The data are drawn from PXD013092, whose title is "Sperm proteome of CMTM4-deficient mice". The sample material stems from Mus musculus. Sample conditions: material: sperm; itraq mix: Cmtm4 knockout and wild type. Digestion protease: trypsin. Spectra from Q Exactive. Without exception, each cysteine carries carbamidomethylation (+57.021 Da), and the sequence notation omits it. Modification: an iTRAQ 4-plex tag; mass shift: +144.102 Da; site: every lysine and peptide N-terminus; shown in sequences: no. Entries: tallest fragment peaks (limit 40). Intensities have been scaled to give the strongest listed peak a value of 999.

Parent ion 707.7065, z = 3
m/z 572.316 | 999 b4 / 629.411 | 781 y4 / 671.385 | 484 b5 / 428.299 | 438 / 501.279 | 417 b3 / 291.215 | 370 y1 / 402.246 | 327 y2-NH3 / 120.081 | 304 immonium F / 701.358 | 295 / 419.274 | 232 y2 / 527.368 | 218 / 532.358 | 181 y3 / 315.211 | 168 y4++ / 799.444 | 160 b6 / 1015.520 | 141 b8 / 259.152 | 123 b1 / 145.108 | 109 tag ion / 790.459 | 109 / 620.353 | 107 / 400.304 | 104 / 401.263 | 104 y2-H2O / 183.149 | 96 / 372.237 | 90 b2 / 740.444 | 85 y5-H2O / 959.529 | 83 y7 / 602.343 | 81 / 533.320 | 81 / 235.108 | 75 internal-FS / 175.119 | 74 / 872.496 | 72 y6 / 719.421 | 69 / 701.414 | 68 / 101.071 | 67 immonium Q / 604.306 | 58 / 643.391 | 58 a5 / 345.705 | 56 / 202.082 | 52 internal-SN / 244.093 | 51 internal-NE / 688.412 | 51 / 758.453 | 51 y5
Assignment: NLEAVQTDFSNEPLQK, 99%
PTMs: only the fixed ones
Molecular formula: C87[13C]6H149N23[15N]2O31
Calculated monoisotopic mass: 2120.0993 Da
Matched intensity: 75%
Precursor neutral mass: 2120.098 Da
Residues the ladder does not order: T7-D8